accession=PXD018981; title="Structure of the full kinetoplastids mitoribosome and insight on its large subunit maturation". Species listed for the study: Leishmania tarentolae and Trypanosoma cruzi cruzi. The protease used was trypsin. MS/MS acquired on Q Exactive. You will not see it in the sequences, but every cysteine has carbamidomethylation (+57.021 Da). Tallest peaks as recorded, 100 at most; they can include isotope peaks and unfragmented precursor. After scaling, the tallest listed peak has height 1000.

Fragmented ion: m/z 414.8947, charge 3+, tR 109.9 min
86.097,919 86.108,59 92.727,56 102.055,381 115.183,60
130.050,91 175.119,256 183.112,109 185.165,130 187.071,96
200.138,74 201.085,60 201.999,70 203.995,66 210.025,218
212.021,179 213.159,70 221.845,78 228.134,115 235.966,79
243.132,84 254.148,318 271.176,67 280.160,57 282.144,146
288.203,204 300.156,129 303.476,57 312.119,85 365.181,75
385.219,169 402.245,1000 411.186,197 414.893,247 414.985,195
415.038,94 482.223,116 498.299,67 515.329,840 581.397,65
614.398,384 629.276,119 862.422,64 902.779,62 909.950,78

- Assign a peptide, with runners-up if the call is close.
  EGIEAEVINLR
P(correct): 99%

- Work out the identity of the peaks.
  immonium L/I	86.097
a1+	102.055
y1+	175.119
internal VI-CO	185.165
b2+	187.071
internal IN-CO	200.138
internal EA	201.085
internal VI	213.159
internal IN	228.134
internal IE	243.132
y2-NH3+	271.176
b3-H2O+	282.144
y2+	288.203
b3+	300.156
y3-NH3+	385.219
y3+	402.245
b4-H2O+	411.186
precursor+++	414.893
b5-H2O+	482.223
y4-NH3+	498.299
y4+	515.329
y5+	614.398
b6+	629.276